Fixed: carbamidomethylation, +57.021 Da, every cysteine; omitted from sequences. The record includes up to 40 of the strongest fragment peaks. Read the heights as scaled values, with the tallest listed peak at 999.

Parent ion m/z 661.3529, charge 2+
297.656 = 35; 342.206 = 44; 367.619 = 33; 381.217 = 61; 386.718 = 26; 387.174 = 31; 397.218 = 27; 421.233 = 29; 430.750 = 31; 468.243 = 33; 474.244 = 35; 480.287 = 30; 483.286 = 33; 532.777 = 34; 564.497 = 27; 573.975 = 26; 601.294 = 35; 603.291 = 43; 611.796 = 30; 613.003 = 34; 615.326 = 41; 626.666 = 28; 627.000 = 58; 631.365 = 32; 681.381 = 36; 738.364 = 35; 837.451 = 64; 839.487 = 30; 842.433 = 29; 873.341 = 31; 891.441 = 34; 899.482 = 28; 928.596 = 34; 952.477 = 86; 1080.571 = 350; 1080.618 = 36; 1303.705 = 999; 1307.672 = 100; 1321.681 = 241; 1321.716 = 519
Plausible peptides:
- QIKDELDVFSK, high, 99%
Mods: none
Calculated monoisotopic mass: 1320.6925 Da
Cleavages seen: 5 of 10
Residues the ladder does not order: Q1-I2, E5-D7, F9-K11
Matched peaks:
| m/z | ion |
|---|---|
| 381.217 | y3 |
| 480.287 | y4 |
| 837.451 | y7 |
| 842.433 | b7 |
| 952.477 | y8 |
| 1080.571 | y9 |
| 1321.716 | p |

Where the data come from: The analysed material came from Arabidopsis thaliana. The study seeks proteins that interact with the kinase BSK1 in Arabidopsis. Seedling proteins extracted in sucrose/Tris buffer, anti-GFP magnetic bead immunoprecipitation, DTT reduction, iodoacetamide alkylation, trypsin digestion; Easy-nLC 1200 coupled to timsTOF Pro LC-MS/MS. Recorded for this sample: material: seedlings; time: 10 days; extract: anti-GFP immunoprecipitation. Enzyme: trypsin. Instrument = timsTOF Pro; fragmentation = CID.